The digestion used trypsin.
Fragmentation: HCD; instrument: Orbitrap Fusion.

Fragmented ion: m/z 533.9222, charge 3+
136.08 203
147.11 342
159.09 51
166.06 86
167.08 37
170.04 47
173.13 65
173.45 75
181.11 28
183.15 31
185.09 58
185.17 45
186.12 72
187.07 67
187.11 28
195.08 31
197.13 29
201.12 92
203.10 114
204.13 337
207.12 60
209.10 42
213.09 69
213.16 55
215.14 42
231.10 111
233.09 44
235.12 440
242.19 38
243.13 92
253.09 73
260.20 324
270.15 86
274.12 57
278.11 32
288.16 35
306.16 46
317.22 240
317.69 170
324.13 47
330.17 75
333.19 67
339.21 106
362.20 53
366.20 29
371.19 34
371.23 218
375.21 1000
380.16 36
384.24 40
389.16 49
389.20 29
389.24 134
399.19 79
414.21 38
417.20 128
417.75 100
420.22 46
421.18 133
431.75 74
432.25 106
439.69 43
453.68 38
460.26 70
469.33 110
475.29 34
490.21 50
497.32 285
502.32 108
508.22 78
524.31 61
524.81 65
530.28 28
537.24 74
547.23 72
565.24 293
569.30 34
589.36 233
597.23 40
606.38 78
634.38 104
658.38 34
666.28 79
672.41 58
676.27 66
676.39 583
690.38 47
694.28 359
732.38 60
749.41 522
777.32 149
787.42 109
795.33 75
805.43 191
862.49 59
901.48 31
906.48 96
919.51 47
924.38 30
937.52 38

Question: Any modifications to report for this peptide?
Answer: No reportable modification.

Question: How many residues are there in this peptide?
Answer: It contains 15 residues.

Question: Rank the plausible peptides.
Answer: PHADSGETESSIELK (almost certain, 99%)

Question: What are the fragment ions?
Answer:
y6	676.39
b2	235.12
b7	694.28
y1	147.11
y2	260.20
b6	565.24
y5	589.36
y3-H2O	371.23
y7	805.43
b8-H2O	777.32
y3	389.24
b4	421.18
int ESSI	417.20
y7-H2O	787.42
y4	502.32
y8	906.48
int SSI-H2O	270.15
a7	666.28
b5	508.22
b8	795.33
int SIE	330.17
a6	537.24
b6-H2O	547.23
b7-H2O	676.27
a2	207.12
b6-H2O^2	274.12
b5-H2O	490.21
b8-H2O^2	389.16
int HAD	324.13
b3	306.16
y2-H2O	242.19
b9-H2O^2	453.68
int SSI	288.16
y6-H2O	658.38
b9	924.38

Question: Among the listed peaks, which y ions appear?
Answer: y1, y2, y3, y4, y5, y6, y7 and y8.

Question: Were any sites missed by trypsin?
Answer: It has none.